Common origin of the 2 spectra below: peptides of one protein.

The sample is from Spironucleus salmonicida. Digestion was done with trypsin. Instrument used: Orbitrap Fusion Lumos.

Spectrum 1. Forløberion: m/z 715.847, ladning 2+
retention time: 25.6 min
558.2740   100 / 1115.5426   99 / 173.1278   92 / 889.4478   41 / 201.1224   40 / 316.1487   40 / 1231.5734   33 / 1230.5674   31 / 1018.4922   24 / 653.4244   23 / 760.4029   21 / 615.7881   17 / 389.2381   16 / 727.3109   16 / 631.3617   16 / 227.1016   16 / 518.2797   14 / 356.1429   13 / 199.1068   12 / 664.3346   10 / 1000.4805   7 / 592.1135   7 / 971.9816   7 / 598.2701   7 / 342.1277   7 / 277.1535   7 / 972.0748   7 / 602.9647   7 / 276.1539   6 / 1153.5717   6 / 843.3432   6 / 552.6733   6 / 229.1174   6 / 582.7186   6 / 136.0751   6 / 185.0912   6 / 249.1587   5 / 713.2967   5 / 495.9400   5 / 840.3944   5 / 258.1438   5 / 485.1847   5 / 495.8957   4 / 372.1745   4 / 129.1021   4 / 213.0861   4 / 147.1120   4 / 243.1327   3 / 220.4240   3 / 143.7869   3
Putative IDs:
1. SLDPEEELEIEK: 0.99
Fragment assignments: {"y1-18": 129.1021, "y1": 147.1120, "a2": 173.1278, "int DP-28": 185.0912, "int PE-28": 199.1068, "b2": 201.1224, "int DP": 213.0861, "int PE": 227.1016, "int LD": 229.1174, "int EL": 243.1327, "y2-18": 258.1438, "y2": 276.1539, "b3": 316.1487, "int DPE": 342.1277, "int PEE": 356.1429, "int EEL": 372.1745, "y3": 389.2381, "int PEEE": 485.1847, "y4": 518.2797, "y9^2": 558.2740, "int PEEEL": 598.2701, "y10^2": 615.7881, "y5": 631.3617, "int PEEELE": 727.3109, "y6": 760.4029, "y7": 889.4478, "y8-18": 1000.4805, "y8": 1018.4922, "y9": 1115.5426, "y10": 1230.5674, "y10 iso1": 1231.5734}

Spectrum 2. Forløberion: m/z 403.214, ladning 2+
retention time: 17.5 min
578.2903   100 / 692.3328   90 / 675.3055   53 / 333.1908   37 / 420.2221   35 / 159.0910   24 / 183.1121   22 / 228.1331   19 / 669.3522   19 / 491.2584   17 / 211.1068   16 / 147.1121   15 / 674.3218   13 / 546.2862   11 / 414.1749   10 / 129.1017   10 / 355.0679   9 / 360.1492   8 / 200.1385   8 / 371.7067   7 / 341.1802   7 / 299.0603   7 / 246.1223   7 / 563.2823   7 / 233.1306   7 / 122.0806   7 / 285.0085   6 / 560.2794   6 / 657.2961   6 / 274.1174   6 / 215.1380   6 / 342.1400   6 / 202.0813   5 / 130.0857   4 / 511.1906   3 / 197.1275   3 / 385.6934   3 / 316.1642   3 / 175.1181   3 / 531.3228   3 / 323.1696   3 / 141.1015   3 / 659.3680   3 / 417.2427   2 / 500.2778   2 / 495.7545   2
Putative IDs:
1. LNSASWK: 0.99
Fragment assignments: {"y1-18": 129.1017, "y1-17": 130.0857, "y1": 147.1121, "imm. W": 159.0910, "a2": 200.1385, "int NS": 202.0813, "b2-17": 211.1068, "b2": 228.1331, "int SW-28": 246.1223, "int SW": 274.1174, "y2-17": 316.1642, "y2": 333.1908, "int NSAS": 360.1492, "y3": 420.2221, "y4": 491.2584, "y5-18": 560.2794, "y5": 578.2903, "y6-18": 674.3218, "y6-17": 675.3055, "y6": 692.3328}

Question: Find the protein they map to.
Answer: Alanine--tRNA ligase (SS50377_12389, V6LRW9).

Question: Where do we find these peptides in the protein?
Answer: LNSASWK (291-297), SLDPEEELEIEK (661-672).

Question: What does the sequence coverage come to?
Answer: The peptides include 19 of the 932 residues of the protein (2%).